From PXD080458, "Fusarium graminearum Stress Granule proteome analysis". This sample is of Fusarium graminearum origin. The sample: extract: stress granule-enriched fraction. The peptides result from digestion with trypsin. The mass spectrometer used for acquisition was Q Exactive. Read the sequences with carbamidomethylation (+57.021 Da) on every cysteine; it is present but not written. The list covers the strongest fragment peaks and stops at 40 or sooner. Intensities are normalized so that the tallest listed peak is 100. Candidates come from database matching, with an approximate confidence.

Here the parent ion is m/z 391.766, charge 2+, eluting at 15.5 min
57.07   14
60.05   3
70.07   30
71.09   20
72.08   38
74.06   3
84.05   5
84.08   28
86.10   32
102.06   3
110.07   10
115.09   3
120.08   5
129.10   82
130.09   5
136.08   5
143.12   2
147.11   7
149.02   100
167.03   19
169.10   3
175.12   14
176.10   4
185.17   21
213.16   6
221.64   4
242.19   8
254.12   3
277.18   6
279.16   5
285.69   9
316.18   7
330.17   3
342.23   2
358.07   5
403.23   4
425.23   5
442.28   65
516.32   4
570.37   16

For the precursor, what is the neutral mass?
The neutral mass is 781.517 Da, from (m/z − 1.00728) × 2.

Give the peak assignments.
175.12	y1
442.28	y4
221.64	y4²⁺
570.37	y5
285.69	y5²⁺
342.23	y6²⁺
213.16	b2
277.18	y5-NH3²⁺
185.17	a2
70.07	imm P
72.08	imm V
84.08	imm K-NH3
86.10	imm L/I

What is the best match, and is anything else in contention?
VLKPAVR
How sure: 95%

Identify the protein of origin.
Ribonuclease (FUG_LOCUS258081, A0A2H3HQD0, Gibberella zeae), residues 103 to 109.

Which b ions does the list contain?
b2.

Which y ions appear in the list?
y1, y4, y5 and y6.

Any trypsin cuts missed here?
Zero missed sites.